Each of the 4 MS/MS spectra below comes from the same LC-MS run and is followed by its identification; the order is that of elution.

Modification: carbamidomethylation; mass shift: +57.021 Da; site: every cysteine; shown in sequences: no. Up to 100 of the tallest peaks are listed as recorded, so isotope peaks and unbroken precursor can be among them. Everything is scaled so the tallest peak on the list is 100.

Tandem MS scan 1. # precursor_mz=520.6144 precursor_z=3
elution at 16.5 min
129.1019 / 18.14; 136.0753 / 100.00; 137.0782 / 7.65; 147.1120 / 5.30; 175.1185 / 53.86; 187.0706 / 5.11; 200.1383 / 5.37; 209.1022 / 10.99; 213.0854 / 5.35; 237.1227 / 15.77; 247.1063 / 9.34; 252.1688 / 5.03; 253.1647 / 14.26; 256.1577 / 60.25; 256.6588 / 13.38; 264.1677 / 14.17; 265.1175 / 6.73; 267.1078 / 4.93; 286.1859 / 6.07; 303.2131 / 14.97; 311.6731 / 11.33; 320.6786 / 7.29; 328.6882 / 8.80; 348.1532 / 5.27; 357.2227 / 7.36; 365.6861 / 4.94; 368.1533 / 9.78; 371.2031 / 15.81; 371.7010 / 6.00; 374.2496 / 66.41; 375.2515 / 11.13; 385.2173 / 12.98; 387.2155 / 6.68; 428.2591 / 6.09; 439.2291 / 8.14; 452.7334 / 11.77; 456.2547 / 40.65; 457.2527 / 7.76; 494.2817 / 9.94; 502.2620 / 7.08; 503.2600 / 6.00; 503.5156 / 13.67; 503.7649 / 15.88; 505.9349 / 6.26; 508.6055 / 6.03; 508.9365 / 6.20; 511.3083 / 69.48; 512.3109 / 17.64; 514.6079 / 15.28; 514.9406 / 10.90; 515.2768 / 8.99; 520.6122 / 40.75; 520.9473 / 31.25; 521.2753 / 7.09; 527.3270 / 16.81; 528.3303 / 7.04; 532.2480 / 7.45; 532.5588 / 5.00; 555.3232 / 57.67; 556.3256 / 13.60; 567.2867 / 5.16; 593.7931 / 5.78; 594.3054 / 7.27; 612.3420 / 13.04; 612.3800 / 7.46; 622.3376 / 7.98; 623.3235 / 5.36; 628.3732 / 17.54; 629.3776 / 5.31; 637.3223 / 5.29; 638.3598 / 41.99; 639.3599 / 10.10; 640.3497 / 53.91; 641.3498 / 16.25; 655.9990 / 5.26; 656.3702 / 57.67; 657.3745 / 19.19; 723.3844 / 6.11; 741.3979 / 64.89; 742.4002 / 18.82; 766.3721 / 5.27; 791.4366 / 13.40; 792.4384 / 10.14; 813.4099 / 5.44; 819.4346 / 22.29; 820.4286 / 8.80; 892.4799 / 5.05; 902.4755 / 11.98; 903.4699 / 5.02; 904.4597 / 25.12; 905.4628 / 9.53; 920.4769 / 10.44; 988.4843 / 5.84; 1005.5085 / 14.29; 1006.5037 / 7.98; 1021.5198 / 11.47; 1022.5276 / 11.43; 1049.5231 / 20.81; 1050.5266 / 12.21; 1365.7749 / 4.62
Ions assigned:
175.12  y1 +R
303.21  y2 +K
374.25  y3 +A
511.31  y4 +H
256.16  y4++
640.35  y5 +E
320.68  y5++
741.40  y6 +T
371.20  y6++
904.46  y7 +Y
452.73  y7++
1005.51  y8 +T
385.22  b3 +IRD
456.25  b4 +A
555.32  b5 +V
656.37  b6 +T
328.69  b6++
819.43  b7 +Y
920.48  b8 +T
1049.52  b9 +E
593.79  b10++ +H
286.19  y2-NH3
494.28  y4-NH3
622.34  y5-H2O
623.32  y5-NH3
311.67  y5-H2O++
723.38  y6-H2O
988.48  y8-NH3
253.16  b2-NH3
439.23  b4-NH3
638.36  b6-H2O
902.48  b8-H2O
357.22  a3
428.26  a4
527.33  a5
628.37  a6
791.44  a7
892.48  a8
514.61  prec-H2O+++
520.61  prec+++
187.07  int. DA
200.14  int. AK
209.10  int. HA
237.12  int. TY-CO
247.11  int. TY-H2O
265.12  int. TY
267.11  int. EH
368.15  int. TEH
136.08  imm(Y)
137.08  imm(Y) isotope
256.66  y4++ isotope
371.70  y6++ isotope
375.25  y3 isotope
512.31  y4 isotope
514.94  prec-H2O+++ isotope
515.28  prec-H2O+++ 2nd isotope
520.95  prec+++ isotope
528.33  a5 isotope
556.33  b5 isotope
629.38  a6 isotope
639.36  b6-H2O isotope
641.35  y5 isotope
657.37  b6 isotope
742.40  y6 isotope
792.44  a7 isotope
905.46  y7 isotope
1006.50  y8 isotope
1050.53  b9 isotope
Interpretation: IRDAVTYTEHAKR, near certain
Error: -0.1 ppm
Source protein: Histone H4 (H4C1, P62805)
Protein's organism: Homo sapiens

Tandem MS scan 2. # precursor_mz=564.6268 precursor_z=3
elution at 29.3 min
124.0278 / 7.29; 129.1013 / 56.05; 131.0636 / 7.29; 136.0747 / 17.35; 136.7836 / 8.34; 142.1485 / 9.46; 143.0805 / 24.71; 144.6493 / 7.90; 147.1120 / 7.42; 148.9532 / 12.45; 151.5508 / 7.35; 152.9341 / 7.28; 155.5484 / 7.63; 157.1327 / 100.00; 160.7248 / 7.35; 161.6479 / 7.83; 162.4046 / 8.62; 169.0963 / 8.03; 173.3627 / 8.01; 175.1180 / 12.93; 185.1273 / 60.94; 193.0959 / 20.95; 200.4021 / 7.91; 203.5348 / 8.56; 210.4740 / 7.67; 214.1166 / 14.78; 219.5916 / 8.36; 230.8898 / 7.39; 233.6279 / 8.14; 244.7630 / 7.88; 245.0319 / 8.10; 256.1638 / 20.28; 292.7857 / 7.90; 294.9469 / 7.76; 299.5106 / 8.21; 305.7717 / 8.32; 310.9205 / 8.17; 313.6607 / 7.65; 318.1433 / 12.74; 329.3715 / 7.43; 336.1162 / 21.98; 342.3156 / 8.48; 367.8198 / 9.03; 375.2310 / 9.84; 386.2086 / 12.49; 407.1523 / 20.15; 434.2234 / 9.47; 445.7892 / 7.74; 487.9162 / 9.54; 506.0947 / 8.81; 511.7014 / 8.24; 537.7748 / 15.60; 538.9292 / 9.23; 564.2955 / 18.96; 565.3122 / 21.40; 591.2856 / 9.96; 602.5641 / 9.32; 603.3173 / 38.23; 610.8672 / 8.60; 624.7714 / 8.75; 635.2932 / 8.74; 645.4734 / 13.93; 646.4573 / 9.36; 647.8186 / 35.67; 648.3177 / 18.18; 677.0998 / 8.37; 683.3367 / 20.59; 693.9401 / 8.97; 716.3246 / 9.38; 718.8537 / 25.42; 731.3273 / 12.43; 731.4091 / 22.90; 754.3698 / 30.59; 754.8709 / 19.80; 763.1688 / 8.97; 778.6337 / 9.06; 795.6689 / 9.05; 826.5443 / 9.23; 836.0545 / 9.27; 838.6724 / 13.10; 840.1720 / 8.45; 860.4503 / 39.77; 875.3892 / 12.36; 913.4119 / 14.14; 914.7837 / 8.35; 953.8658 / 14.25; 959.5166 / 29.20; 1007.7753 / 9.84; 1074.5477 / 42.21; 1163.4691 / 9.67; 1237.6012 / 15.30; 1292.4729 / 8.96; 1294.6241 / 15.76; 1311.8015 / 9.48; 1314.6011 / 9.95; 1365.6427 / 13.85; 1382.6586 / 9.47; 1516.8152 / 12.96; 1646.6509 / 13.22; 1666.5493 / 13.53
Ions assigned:
375.23  y3 +SRI
603.32  y5 +NN
731.41  y6 +K
860.45  y7 +E
959.52  y8 +V
1074.55  y9 +D
537.77  y9++
1237.60  y10 +Y
1294.62  y11 +G
647.82  y11++
683.34  y12++ +A
718.85  y13++ +A
754.37  y14++ +A
185.13  b2 +AL
256.16  b3 +A
157.13  a2
214.12  int. AAA
336.12  int. GYD
407.15  int. AGYD
136.07  imm(Y)
648.32  y11++ isotope
754.87  y14++ isotope
Interpretation: ALAAAGYDVEKNNSRI, near certain
Error: -3.1 ppm

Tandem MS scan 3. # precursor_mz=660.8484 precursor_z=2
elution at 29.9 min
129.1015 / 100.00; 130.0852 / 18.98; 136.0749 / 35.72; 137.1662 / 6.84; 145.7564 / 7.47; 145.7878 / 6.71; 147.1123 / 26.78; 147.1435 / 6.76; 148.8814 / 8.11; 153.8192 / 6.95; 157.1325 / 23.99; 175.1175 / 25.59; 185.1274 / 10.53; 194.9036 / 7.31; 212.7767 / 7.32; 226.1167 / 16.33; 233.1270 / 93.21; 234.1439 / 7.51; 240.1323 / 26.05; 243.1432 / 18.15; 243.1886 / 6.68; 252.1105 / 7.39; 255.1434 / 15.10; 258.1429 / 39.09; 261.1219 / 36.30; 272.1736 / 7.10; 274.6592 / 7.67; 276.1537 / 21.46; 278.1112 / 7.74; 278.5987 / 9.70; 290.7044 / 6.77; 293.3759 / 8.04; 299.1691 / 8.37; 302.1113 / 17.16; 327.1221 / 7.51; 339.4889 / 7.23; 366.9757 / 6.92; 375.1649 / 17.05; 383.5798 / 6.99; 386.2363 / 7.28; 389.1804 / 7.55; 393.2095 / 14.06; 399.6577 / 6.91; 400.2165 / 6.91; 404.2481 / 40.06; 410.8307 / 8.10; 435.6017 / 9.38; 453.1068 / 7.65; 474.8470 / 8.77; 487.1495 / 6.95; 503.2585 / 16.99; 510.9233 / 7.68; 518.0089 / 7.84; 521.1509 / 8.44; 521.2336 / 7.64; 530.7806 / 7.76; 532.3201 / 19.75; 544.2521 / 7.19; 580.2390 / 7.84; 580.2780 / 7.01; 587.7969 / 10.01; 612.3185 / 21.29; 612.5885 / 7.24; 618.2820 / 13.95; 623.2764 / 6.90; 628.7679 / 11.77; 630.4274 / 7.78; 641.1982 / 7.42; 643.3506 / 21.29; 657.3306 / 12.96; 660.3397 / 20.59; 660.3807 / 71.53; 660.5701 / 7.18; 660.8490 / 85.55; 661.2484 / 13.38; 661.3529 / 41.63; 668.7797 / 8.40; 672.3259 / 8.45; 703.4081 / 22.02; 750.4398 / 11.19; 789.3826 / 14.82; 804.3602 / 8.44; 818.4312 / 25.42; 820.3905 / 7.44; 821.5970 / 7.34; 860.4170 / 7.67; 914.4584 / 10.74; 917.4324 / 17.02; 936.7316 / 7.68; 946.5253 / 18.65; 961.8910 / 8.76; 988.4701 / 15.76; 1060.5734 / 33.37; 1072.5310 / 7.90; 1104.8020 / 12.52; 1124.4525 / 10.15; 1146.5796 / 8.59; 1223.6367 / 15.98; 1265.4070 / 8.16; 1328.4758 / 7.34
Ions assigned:
147.11  y1 +K
276.15  y2 +E
404.25  y3 +K
703.41  y5 +WI
818.43  y6 +D
946.53  y7 +K
1060.57  y8 +N
1223.64  y9 +Y
612.32  y9++
261.12  b2 +PY
375.16  b3 +N
503.26  b4 +K
618.28  b5 +D
804.36  b6 +W
587.80  b9++ +IKE
129.10  y1-H2O
130.09  y1-NH3
258.14  y2-H2O
386.24  y3-H2O
233.13  a2
660.85  prec++
521.23  int. YNKD
544.25  int. NKDW
136.07  imm(Y)
661.35  prec++ isotope
Interpretation: PYNKDWIKEK, near certain
Error: -3.9 ppm
Source protein: Enhancer of rudimentary homolog (ERH, P84090)
Protein's organism: Homo sapiens

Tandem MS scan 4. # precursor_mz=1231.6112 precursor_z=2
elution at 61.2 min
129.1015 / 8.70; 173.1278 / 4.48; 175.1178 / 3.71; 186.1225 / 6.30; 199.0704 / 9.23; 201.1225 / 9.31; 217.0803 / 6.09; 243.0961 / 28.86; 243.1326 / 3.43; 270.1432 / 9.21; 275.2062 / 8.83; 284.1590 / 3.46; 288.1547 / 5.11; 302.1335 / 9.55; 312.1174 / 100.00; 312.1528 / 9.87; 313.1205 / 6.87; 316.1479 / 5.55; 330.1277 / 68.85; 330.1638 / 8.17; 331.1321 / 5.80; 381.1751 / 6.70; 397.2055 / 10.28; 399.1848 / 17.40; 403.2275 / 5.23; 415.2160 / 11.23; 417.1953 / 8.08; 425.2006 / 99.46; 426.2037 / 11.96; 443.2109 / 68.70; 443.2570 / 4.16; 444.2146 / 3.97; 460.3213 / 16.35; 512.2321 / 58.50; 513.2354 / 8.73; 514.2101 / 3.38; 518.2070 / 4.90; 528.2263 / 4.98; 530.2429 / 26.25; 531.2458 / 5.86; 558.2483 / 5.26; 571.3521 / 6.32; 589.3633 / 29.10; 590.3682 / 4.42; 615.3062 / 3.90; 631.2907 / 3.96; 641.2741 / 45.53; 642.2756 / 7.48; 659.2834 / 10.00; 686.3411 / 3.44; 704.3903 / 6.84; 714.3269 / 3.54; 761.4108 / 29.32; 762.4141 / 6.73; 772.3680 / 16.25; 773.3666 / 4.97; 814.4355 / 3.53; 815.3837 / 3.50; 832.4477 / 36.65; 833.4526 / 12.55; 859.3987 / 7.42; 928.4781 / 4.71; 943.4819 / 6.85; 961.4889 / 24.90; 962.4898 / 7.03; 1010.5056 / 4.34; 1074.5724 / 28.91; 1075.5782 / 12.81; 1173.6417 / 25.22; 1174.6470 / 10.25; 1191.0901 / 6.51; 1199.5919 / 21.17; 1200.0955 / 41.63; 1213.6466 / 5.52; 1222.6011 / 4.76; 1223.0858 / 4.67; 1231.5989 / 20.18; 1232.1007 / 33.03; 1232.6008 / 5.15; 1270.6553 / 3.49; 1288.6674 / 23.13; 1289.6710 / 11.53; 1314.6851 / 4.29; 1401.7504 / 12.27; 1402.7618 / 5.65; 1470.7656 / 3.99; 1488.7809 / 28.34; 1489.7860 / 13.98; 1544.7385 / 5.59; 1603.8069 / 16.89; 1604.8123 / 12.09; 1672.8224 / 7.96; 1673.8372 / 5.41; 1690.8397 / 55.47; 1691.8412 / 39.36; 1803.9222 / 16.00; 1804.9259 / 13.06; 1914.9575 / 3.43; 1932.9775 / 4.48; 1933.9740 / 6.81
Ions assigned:
275.21  y2 +KK
460.32  y4 +GK
589.36  y5 +E
704.39  y6 +D
761.41  y7 +G
832.45  y8 +A
961.49  y9 +E
1074.57  y10 +L
1173.64  y11 +V
1288.67  y12 +D
1401.75  y13 +L
1488.78  y14 +S
1603.81  y15 +D
1690.84  y16 +S
1803.92  y17 +I
1932.98  y18 +E
1010.51  y19++ +S
243.10  b2 +[+42.0106]-AE
330.13  b3 +S
443.21  b4 +L
530.24  b5 +S
659.28  b6 +E
772.37  b7 +I
859.40  b8 +S
129.10  y1-H2O
571.35  y5-H2O
814.44  y8-H2O
943.48  y9-H2O
1270.66  y12-H2O
1470.77  y14-H2O
1672.82  y16-H2O
1914.96  y18-H2O
312.12  b3-H2O
425.20  b4-H2O
512.23  b5-H2O
641.27  b6-H2O
302.13  a3
415.22  a4
631.29  a6
1222.60  prec-H2O++
1223.09  prec-NH3++
1231.60  prec++
173.13  int. SL-CO
186.12  int. GK
199.07  int. ES-H2O
201.12  int. SL
217.08  int. ES
243.13  int. EI
270.14  int. SLS-H2O
288.15  int. SLS
312.15  int. ESL-H2O
316.15  int. ISD
330.16  int. ESL
417.20  int. ESLS
443.26  int. EGKK
313.12  b3-H2O isotope
331.13  b3 isotope
426.20  b4-H2O isotope
444.21  b4 isotope
513.24  b5-H2O isotope
531.25  b5 isotope
590.37  y5 isotope
642.28  b6-H2O isotope
762.41  y7 isotope
773.37  b7 isotope
833.45  y8 isotope
962.49  y9 isotope
1075.58  y10 isotope
1174.65  y11 isotope
1232.10  prec++ isotope
1232.60  prec++ 2nd isotope
1289.67  y12 isotope
1402.76  y13 isotope
1489.79  y14 isotope
1604.81  y15 isotope
1673.84  y16-H2O isotope
1691.84  y16 isotope
1804.93  y17 isotope
1933.97  y18 isotope
Interpretation: [+42.0106]-AESLSEISDSLDVLEAGDEGKKK, near certain
Error: +0.3 ppm
Source protein: Acrosomal protein KIAA1210 (KIAA1210, Q9ULL0)
Protein's organism: Homo sapiens

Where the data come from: Species sampled: Homo sapiens. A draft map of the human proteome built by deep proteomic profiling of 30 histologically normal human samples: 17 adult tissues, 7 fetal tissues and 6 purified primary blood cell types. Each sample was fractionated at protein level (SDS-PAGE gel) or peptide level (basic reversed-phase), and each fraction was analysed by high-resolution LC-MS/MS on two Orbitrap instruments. Sample conditions: clinical group: histologically normal; time: fetal; material: testis; extract: basic reversed-phase peptide fractionation; method: basic reversed-phase fractionation, LTQ Orbitrap Elite; fraction: 24. For these spectra the fragmentation method was HCD.